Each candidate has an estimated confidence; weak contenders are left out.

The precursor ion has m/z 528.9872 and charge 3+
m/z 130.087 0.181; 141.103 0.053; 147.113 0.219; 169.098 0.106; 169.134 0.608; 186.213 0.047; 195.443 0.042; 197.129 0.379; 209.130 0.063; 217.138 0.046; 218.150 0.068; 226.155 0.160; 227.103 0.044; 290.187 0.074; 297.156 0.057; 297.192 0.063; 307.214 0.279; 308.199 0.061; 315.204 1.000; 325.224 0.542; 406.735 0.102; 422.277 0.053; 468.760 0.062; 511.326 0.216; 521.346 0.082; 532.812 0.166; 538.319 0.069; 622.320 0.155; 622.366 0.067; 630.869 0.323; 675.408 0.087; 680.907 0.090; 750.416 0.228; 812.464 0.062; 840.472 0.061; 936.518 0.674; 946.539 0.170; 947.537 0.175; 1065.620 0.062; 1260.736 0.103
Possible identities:
  KPVPVKPAQEPVPAK, confident
PTMs: none; Formula: C74H125N19O19; Monoisotopic mass: 1583.9399 Da; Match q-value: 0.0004; Precursor neutral mass: 1583.940 Da
Identified fragments:
m/z 130.087 0.181 y1-NH3+; 141.103 0.053 internal PA-CO; 147.113 0.219 y1+; 169.098 0.106 internal PA; 169.134 0.608 internal PV-CO; 186.213 0.047 unassigned; 195.443 0.042 unassigned; 197.129 0.379 internal PV; 209.130 0.063 b2-NH3+; 217.138 0.046 unassigned; 218.150 0.068 y2+; 226.155 0.160 b2+; 227.103 0.044 internal EP; 290.187 0.074 unassigned; 297.156 0.057 internal PAQ; 297.192 0.063 y3-H2O+; 307.214 0.279 b3-H2O+; 308.199 0.061 b3-NH3+; 315.204 1.000 y3+; 325.224 0.542 b3+; 406.735 0.102 unassigned; 422.277 0.053 b4+; 468.760 0.062 y9++; 511.326 0.216 y5+; 521.346 0.082 b5+; 532.812 0.166 y10++; 538.319 0.069 unassigned; 622.320 0.155 internal PAQEPV; 622.366 0.067 unassigned; 630.869 0.323 y12++; 675.408 0.087 b13-H2O++; 680.907 0.090 unassigned; 750.416 0.228 y7-H2O+; 812.464 0.062 unassigned; 840.472 0.061 unassigned; 936.518 0.674 y9+; 946.539 0.170 unassigned; 947.537 0.175 unassigned; 1065.620 0.062 unassigned; 1260.736 0.103 y12+

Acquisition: This sample is of Mus musculus origin. Conditions of this sample: material: soleus muscle fiber sarcoplasm, laser-microdissected; extract: tryptic digest. Enzymatic digestion was performed using trypsin. Mass spectrometer: Q Exactive.